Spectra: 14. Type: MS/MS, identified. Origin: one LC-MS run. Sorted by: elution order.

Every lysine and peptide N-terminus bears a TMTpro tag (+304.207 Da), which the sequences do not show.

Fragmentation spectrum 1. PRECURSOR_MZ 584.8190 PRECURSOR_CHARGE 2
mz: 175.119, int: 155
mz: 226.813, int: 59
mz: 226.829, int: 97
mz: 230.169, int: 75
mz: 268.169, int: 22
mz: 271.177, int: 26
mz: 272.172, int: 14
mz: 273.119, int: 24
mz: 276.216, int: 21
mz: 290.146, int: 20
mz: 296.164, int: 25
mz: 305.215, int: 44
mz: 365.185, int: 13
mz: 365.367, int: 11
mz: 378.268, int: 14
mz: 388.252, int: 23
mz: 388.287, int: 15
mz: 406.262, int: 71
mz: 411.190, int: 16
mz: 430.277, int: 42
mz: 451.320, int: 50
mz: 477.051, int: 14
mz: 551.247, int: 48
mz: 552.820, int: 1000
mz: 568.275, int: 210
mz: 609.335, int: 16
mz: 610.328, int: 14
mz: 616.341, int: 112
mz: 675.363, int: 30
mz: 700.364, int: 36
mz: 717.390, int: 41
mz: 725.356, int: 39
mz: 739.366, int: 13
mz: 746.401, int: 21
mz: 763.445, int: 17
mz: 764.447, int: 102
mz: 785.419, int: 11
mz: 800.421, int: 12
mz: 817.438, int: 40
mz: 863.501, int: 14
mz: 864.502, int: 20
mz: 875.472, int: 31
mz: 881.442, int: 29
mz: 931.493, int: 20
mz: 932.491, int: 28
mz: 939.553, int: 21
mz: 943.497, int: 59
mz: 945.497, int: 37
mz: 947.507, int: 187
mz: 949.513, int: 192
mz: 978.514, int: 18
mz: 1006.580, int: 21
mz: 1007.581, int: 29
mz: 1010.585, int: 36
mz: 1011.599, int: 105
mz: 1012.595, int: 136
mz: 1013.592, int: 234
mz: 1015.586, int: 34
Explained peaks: y1+ +R (175.119), y4+ +AAL (430.277), y6+ +GE (616.341), y7+ +T (717.390), b3+ +M[+15.9949]TG (610.328), b4+ +E (739.366), b6+ +AA (881.442), y2-NH3+ (271.177), y7-NH3+ (700.364), b4-CH4SO+ (675.363), b5-CH4SO+ (746.401), b6-CH4SO+ (817.438), p-CH4SO++ (552.820), intact tag (305.215)
Putative peptide: M[+15.9949]TGEAALR [90%]
PTMs: oxidation on M1

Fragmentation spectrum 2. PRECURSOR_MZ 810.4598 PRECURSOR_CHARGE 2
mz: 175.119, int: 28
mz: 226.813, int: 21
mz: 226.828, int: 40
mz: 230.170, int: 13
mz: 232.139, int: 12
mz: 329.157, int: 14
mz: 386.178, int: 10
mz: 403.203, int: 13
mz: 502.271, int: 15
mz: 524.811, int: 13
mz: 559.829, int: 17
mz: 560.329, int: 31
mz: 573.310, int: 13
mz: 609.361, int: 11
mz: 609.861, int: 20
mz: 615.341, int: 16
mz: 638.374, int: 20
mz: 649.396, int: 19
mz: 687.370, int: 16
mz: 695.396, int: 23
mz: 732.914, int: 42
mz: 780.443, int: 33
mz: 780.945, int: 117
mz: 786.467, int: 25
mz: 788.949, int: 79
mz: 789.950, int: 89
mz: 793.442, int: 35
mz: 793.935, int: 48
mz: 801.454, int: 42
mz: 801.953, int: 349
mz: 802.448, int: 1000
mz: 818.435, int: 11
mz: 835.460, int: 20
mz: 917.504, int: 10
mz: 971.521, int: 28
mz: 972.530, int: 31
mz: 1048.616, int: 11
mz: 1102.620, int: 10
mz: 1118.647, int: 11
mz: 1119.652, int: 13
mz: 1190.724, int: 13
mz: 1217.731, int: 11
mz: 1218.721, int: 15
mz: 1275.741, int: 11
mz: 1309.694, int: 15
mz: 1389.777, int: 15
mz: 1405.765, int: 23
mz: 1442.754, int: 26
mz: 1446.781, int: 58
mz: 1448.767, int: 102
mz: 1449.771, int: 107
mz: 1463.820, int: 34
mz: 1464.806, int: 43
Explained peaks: y1+ +R (175.119), y2+ +G (232.139), y4+ +GN (403.203), y5+ +V (502.271), y6+ +A (573.310), y10+ (971.521), b3+ +STR (649.396), b5+ +GE (835.460), b8+ +VLA (1118.647), b8++ (559.829), b9+ +V (1217.731), b9++ (609.361), y3-NH3+ (329.157), y4-NH3+ (386.178), b5-NH3+ (818.435), b6-NH3+ (917.504), p-H2O++ (801.454), p-NH3++ (801.953), y10+ 13C (972.530), b8+ 13C (1119.652)
Putative peptide: STRGEVLAVGNGR [99%]
PTMs: only the fixed ones

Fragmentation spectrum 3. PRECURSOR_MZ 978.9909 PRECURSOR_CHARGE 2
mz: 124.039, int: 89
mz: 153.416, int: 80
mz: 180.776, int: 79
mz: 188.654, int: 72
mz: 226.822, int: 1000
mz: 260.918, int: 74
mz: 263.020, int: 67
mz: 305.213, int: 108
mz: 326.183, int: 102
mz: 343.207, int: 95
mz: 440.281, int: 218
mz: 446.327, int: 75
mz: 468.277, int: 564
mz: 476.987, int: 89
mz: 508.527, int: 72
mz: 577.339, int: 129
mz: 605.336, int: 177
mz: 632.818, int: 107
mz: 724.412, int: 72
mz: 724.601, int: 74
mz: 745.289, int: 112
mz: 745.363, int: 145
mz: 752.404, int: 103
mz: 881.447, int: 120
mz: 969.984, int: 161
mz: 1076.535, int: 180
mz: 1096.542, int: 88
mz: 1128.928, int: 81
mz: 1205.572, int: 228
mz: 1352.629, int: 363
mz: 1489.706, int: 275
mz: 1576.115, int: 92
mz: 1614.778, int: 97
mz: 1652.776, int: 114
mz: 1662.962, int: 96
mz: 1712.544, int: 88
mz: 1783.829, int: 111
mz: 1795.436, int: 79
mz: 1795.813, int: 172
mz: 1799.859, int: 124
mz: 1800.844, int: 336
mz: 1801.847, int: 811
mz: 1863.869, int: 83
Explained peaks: y3+ +PAR (343.207), y10+ (1076.535), y11+ +E (1205.572), y12+ +F (1352.629), y13+ +H (1489.706), y13++ (745.363), b1+ +Y (468.277), b2+ +H (605.336), b3+ +F (752.404), b4+ +E (881.447), b6+ +QS (1096.542), b11+ (1614.778), y3-NH3+ (326.183), a1+ (440.281), a2+ (577.339), a3+ (724.412), p-H2O++ (969.984), intact tag (305.213)
Putative peptide: YHFEQSSTTTQPAR [90%]
PTMs: only the fixed ones

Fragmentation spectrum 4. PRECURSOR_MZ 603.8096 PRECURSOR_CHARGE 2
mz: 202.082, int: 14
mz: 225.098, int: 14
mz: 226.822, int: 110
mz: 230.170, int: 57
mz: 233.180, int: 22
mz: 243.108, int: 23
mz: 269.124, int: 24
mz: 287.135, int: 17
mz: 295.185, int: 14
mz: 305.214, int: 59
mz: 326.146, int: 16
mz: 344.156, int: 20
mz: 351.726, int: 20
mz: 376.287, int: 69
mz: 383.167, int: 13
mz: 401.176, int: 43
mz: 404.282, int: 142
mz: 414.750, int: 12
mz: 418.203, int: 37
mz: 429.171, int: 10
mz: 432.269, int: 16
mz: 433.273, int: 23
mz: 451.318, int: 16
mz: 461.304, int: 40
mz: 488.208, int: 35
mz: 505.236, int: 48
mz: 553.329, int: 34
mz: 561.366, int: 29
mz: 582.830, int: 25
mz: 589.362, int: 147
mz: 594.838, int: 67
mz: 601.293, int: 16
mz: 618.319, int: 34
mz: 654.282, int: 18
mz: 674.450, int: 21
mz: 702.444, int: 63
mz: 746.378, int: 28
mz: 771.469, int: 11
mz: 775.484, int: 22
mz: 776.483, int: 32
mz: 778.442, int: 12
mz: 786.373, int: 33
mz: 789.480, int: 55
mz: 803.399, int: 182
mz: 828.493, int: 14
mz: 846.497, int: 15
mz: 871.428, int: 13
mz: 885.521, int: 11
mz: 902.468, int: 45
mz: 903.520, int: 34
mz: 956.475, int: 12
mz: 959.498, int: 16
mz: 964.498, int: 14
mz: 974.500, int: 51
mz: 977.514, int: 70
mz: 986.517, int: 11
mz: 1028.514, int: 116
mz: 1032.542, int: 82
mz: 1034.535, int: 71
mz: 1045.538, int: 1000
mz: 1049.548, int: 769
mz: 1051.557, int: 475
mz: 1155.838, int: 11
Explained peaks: y2+ +SH (243.108), y4+ +GE (429.171), y6+ +PQ (654.282), b2+ +FT (553.329), b4+ +PQ (778.442), b6+ +GE (964.498), y2-H2O+ (225.098), intact tag (305.214)
Putative peptide: FTPQGESH [90%]
PTMs: only the fixed ones
Likely interfering peptide: VGQLSGGER, charge 2, m/z 603.84; its peaks: y4+ (418.203), b2+ (461.304), y5+ (505.236), b3+ (589.362), y6+ (618.319), b4+ (702.444), y7+ (746.378), b5+ (789.480), y8+ (803.399), b6+ (846.497), b7+ (903.520)

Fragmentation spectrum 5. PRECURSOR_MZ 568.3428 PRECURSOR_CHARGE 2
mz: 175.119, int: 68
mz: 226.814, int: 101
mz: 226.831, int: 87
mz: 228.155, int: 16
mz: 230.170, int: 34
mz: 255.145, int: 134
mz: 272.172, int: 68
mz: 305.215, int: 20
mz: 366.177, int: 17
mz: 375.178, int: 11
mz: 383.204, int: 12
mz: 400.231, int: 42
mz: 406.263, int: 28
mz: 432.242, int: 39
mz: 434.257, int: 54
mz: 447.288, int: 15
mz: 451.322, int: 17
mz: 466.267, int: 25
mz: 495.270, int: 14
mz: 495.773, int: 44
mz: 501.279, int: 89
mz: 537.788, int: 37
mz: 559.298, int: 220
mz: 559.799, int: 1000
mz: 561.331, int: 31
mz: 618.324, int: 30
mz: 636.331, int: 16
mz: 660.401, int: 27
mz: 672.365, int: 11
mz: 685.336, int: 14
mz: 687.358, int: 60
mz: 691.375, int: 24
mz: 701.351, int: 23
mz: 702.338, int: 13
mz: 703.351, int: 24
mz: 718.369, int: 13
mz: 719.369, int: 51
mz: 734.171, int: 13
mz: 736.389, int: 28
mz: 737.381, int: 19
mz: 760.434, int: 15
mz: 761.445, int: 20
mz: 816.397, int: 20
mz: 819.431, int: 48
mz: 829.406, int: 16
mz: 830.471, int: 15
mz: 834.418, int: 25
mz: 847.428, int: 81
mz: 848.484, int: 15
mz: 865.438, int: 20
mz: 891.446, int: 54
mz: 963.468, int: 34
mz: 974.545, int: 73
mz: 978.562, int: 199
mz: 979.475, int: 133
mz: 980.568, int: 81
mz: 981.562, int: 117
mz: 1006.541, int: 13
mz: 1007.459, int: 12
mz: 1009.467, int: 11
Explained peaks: y1+ +R (175.119), y7+ (760.434), b2+ +AA (447.288), b3+ +N (561.331), b4+ +V (660.401), b5+ +T (761.445), b6+ +S (848.484), y6-NH3+ (672.365), b6-H2O+ (830.471), intact tag (305.215)
Putative peptide: AANVTSIR [90%]
PTMs: only the fixed ones

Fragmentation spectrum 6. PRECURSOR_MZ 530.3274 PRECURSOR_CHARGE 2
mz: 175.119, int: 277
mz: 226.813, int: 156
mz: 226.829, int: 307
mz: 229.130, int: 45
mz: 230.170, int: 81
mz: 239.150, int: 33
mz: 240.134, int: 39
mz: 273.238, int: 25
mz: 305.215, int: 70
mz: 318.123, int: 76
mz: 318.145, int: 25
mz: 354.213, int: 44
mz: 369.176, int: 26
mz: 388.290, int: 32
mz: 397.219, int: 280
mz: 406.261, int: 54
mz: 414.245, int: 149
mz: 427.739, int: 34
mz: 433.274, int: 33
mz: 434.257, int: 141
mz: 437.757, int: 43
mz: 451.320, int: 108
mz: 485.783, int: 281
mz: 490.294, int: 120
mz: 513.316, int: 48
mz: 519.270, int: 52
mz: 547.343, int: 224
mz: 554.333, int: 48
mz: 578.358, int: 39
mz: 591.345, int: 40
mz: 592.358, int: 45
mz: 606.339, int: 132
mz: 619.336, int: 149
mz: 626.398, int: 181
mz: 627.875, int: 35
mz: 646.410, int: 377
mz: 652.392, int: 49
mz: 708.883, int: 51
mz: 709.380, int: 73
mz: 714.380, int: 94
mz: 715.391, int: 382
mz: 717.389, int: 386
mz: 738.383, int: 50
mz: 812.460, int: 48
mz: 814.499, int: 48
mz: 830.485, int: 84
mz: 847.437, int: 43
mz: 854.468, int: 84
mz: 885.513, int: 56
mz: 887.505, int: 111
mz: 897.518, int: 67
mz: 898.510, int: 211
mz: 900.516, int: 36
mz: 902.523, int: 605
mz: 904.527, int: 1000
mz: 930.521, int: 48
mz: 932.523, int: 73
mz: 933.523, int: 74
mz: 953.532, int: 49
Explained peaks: y1+ +R (175.119), y4+ +PAA (414.245), y5+ +V (513.316), y6+ +I (626.398), b1+ +E (434.257), b2+ +I (547.343), b3+ +V (646.410), b5+ +PA (814.499), y2-NH3+ (229.130), y4-NH3+ (397.219), a1+ (406.261), internal PAA (240.134), intact tag (305.215)
Putative peptide: EIVPAAR [95%]
PTMs: only the fixed ones

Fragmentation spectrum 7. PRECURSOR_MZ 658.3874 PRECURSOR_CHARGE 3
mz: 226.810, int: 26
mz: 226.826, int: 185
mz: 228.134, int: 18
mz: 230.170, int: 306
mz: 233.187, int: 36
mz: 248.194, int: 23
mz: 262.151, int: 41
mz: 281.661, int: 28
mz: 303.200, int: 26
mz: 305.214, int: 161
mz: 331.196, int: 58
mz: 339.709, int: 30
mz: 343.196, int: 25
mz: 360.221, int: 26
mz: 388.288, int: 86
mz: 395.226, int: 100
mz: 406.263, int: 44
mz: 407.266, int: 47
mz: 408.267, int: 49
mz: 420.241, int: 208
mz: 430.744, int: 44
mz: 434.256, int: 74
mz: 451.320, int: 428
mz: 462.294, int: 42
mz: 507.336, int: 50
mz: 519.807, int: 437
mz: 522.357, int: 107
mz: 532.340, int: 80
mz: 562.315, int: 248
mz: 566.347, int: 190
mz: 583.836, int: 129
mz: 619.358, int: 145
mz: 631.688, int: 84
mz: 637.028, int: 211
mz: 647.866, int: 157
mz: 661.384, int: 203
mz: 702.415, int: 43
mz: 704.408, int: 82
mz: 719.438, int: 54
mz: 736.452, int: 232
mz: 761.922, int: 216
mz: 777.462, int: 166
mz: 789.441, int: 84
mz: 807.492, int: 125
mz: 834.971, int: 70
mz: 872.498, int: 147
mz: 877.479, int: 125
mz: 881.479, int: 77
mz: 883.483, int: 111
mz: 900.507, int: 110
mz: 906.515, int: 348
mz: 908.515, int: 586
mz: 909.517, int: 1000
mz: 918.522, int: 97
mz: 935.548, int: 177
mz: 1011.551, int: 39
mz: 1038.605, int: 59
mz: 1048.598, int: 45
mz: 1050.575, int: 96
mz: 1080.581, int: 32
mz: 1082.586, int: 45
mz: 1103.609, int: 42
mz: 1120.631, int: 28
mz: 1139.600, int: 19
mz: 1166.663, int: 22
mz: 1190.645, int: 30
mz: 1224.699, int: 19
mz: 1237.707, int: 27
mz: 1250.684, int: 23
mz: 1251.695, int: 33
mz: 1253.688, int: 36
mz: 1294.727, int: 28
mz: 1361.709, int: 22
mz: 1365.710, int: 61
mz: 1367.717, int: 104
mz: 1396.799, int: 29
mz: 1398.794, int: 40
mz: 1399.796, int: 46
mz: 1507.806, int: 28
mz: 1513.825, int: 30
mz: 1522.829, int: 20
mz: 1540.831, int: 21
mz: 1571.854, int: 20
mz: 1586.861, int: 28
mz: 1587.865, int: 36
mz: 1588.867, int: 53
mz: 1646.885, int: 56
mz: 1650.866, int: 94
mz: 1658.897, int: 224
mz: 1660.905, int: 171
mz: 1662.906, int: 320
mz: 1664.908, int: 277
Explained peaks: y1+ +K (451.320), y2+ +D (566.347), y4+ +GI (736.452), y5+ +A (807.492), y6+ +Q (935.548), y7+ +D (1050.575), y9++ +AK (777.462), b1+ +D (420.241), b3++ +AK (462.294), b4+ +D (1038.605), b4++ (519.807), b5+ +Q (1166.663), b5++ (583.836), b6+ +A (1237.707), b6++ (619.358), b7+ +G (1294.727), b7++ (647.866), b8++ +I (704.408), b9+ +D (1522.829), b9++ (761.922), y6-NH3+ (918.522), intact tag (305.214)
Putative peptide: DAKDQAGIDK [99%]
PTMs: only the fixed ones

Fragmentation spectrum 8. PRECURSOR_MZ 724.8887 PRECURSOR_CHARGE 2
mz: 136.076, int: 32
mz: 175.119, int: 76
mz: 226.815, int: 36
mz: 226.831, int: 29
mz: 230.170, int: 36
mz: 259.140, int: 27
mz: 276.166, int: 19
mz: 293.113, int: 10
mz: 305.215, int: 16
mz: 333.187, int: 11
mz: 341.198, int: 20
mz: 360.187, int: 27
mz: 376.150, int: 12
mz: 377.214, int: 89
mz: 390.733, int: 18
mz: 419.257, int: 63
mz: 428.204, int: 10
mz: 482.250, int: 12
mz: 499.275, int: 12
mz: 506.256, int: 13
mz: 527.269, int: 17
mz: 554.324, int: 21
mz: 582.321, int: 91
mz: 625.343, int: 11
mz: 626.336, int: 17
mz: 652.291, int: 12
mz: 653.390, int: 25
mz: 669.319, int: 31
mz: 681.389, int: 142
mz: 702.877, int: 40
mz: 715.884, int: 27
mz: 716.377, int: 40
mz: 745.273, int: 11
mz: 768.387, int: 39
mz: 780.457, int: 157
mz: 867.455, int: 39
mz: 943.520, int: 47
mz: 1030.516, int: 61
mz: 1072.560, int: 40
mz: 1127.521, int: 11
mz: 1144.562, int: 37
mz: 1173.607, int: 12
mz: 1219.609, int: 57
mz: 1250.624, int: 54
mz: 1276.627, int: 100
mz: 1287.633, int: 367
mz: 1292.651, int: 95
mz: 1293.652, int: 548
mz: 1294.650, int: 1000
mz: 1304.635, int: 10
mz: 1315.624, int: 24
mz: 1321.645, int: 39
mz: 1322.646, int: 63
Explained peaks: y1+ +R (175.119), y2+ +T (276.166), y3+ +T (377.214), y4+ +E (506.256), y5+ +Y (669.319), y6+ +V (768.387), y7+ +V (867.455), y8+ +Y (1030.516), b1+ +N (419.257), b2+ +Y (582.321), b3+ +V (681.389), b4+ +V (780.457), b5+ +Y (943.520), b6+ +E (1072.560), b7+ +T (1173.607), y2-NH3+ (259.140), y3-NH3+ (360.187), y5-NH3+ (652.291), a2+ (554.324), a3+ (653.390), p-H2O++ (715.884), p-NH3++ (716.377), Y immonium (136.076), intact tag (305.215)
Putative peptide: NYVVYETTR [99%]
PTMs: only the fixed ones

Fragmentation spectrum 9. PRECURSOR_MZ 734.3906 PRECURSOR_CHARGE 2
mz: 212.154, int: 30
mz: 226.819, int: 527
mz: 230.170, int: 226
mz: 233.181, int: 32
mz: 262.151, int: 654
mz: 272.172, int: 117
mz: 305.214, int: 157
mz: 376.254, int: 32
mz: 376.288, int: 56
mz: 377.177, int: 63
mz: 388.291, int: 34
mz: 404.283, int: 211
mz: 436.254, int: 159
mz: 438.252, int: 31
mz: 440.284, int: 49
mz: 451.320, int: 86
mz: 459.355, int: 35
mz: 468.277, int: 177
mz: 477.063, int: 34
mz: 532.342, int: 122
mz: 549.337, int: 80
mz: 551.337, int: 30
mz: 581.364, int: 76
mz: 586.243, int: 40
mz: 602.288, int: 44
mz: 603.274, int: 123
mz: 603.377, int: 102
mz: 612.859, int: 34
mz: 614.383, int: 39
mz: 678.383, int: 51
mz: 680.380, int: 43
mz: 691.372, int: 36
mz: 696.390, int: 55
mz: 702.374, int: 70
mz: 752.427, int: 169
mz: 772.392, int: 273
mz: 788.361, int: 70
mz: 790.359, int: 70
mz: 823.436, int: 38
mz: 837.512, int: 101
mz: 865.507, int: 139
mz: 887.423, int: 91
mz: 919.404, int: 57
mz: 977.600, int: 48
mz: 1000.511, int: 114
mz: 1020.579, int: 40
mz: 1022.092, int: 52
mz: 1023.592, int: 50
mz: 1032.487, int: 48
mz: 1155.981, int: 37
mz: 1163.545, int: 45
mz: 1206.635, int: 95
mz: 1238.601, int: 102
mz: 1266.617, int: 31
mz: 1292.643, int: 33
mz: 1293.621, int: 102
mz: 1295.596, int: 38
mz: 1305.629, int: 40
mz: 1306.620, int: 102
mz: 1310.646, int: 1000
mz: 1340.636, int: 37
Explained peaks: y2+ +SR (262.151), y3+ +D (377.177), y5+ +PE (603.274), y8+ +NGI (887.423), y9+ +L (1000.511), b1+ +Y (468.277), b2+ +L (581.364), b4+ +NG (752.427), b5+ +I (865.507), b8+ +PED (1206.635), y5-NH3+ (586.243), b3-NH3+ (678.383), a1+ (440.284), a5+ (837.512), intact tag (305.214)
Putative peptide: YLNGIPEDSR [99%]
PTMs: only the fixed ones

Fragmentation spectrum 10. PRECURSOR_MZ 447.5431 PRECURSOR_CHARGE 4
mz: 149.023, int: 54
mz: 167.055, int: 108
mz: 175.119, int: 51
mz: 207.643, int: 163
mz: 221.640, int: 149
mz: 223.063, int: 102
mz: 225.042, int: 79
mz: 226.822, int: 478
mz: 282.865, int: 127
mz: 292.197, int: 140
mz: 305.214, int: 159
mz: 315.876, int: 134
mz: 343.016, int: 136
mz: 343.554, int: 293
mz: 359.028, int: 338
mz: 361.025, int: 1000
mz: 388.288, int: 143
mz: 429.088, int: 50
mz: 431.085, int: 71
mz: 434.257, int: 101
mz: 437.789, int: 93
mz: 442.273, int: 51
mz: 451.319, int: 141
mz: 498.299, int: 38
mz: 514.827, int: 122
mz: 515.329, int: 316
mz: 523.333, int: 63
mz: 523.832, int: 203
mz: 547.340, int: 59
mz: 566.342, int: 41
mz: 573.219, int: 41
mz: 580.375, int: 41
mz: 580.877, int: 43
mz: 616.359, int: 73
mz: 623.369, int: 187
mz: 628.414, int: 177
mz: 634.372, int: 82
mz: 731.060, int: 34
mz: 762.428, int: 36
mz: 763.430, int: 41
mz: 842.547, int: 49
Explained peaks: y1+ +R (175.119), y5+ (515.329), y6+ +L (628.414), y8+ +TL (842.547), b1+ +H (442.273), b1++ (221.640), b2++ +K (437.789), b2+++ (292.197), b3+++ +A (315.876), b4++ +T (523.832), b5++ +L (580.375), y5-NH3+ (498.299), b4-H2O++ (514.827), intact tag (305.214), b5++ 13C (580.877)
Putative peptide: HKATLLGLGLR [99%]
PTMs: only the fixed ones

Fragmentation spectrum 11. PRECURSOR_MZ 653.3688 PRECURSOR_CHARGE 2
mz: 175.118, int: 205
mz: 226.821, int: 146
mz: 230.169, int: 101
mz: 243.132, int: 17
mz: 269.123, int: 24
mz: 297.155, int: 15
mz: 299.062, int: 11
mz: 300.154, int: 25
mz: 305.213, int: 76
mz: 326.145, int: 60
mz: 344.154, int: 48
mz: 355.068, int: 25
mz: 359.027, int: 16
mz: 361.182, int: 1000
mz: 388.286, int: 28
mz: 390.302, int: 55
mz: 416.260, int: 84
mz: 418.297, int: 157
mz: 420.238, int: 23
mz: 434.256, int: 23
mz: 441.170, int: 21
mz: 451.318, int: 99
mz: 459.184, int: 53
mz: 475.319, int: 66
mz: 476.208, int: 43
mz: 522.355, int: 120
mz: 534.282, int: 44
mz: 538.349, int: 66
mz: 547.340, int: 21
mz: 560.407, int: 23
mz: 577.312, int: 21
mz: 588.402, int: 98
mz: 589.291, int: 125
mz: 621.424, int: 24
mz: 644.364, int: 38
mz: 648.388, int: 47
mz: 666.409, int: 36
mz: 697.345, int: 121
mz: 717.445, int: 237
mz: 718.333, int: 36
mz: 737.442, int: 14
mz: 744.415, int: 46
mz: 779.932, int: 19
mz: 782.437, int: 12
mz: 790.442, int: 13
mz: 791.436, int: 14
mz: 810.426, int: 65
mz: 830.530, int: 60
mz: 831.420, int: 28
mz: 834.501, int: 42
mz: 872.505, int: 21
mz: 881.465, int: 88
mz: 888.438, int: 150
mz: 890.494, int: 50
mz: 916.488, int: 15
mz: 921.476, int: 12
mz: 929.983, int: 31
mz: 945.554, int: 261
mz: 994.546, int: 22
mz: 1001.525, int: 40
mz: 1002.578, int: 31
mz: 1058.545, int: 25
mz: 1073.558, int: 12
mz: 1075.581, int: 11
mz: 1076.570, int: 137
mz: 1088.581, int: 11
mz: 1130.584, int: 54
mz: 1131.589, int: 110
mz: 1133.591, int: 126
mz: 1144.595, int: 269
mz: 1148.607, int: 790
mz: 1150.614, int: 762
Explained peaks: y1+ +R (175.118), y3+ +GE (361.182), y4+ +D (476.208), y5+ +I (589.291), y6+ +E (718.333), y7+ +L (831.420), y8+ +G (888.438), b1+ +L (418.297), b2+ +G (475.319), b3+ +L (588.402), b4+ +E (717.445), b5+ +I (830.530), b6+ +D (945.554), b7+ +G (1002.578), y3-NH3+ (344.154), y4-NH3+ (459.184), a1+ (390.302), a3+ (560.407), p-H2O++ (644.364), internal GLE (300.154), intact tag (305.213)
Putative peptide: LGLEIDGER [99%]
PTMs: only the fixed ones

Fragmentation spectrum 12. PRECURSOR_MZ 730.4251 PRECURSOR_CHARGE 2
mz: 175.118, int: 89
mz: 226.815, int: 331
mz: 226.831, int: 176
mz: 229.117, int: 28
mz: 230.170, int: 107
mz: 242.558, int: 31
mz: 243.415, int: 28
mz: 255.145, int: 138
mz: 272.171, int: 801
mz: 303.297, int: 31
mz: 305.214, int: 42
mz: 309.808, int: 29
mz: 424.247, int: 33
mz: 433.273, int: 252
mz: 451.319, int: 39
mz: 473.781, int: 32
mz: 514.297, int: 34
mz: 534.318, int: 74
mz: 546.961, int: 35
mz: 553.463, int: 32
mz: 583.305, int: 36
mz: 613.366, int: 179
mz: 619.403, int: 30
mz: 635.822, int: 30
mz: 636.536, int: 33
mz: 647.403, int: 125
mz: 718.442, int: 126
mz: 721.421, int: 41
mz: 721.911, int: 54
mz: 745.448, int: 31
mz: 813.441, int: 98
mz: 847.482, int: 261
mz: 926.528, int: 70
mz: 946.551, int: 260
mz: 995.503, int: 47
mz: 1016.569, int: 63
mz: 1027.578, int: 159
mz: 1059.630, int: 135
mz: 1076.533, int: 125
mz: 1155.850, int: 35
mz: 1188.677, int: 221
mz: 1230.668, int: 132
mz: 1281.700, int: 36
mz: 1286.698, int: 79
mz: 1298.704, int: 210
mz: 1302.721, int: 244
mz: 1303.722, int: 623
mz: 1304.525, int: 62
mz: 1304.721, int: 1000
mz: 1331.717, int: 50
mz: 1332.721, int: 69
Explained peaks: y1+ +R (175.118), y2+ +P (272.171), y4+ +IE (514.297), y5+ +V (613.366), y7+ +AE (813.441), y8+ +L (926.528), y9+ +T (1027.578), b1+ +Q (433.273), b2+ +T (534.318), b3+ +L (647.403), b4+ +A (718.442), b5+ +E (847.482), b6+ +V (946.551), b7+ +I (1059.630), b8+ +E (1188.677), y2-NH3+ (255.145), a3+ (619.403), p-H2O++ (721.421), p-NH3++ (721.911), internal EV (229.117), intact tag (305.214)
Putative peptide: QTLAEVIEPR [99%]
PTMs: only the fixed ones

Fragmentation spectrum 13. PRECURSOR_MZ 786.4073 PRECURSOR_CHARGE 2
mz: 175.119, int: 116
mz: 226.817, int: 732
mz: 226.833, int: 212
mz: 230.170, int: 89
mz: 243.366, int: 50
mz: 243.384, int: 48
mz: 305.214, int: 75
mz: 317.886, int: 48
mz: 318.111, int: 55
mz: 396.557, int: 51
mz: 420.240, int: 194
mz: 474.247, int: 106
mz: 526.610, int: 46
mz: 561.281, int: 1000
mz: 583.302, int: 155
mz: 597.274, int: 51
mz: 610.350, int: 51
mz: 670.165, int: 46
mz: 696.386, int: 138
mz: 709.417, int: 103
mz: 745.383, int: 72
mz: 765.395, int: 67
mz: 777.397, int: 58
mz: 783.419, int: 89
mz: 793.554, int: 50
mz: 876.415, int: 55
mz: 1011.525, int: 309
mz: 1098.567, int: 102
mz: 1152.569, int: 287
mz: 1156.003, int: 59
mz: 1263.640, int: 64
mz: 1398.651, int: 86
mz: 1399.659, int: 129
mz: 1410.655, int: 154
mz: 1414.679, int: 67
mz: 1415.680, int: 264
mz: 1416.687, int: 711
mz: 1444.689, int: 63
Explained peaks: y1+ +R (175.119), y4+ +PMA (474.247), y5+ +S (561.281), y8+ +SID (876.415), y10+ +YI (1152.569), b1+ +D (420.240), b2+ +Y (583.302), b3+ +I (696.386), b4+ +S (783.419), b6+ +ID (1011.525), b7+ +S (1098.567), p-H2O++ (777.397), intact tag (305.214)
Putative peptide: DYISIDSPMAR [99%]
PTMs: only the fixed ones

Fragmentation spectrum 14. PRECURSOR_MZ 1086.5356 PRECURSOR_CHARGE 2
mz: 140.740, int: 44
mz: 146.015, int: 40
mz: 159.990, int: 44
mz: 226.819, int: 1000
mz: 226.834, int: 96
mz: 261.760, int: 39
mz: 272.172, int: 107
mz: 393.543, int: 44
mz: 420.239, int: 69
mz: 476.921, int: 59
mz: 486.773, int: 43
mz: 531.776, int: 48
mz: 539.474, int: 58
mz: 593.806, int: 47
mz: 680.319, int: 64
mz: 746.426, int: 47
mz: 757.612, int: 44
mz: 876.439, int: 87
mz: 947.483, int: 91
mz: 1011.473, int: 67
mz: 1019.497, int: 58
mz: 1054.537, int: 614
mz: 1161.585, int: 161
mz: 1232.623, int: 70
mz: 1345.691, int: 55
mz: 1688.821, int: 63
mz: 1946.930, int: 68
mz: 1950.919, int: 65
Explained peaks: y2+ +PR (272.172), y10+ (1161.585), y11+ +A (1232.623), y12+ +L (1345.691), b1+ +D (420.239), b3+ +ME (680.319), b6+ +M[+15.9949]LA (1011.473), y15-CH4SO+ (1688.821), b5-CH4SO+ (876.439), b6-CH4SO+ (947.483), p-CH4SO++ (1054.537)
Putative peptide: DMEM[+15.9949]LAPGYTQTLEPR [85%]
PTMs: oxidation on M4

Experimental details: Digestion of the proteins employed trypsin. MS used: Orbitrap Fusion Lumos.